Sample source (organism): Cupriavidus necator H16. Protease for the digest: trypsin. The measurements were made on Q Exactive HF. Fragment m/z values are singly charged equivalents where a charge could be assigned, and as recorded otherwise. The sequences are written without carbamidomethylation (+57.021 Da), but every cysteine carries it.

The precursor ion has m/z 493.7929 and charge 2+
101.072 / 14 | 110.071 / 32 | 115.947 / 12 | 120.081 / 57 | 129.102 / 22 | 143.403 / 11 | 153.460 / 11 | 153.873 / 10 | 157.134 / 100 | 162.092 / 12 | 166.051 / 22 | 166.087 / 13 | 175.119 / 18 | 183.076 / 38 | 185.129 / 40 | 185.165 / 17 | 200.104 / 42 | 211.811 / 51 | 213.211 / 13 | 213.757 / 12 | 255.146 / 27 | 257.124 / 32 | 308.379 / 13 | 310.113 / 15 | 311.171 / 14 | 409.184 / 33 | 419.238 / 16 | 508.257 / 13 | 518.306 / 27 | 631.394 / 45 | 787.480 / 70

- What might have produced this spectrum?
  AQGVLVFPR
Confidence: 99%

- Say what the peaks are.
  y1 175.119, y3 419.238, y4 518.306, y5 631.394, y7 787.480, b2 200.104, b3 257.124, y2-NH3 255.146, b2-NH3 183.076, immonium Q 101.072, immonium F 120.081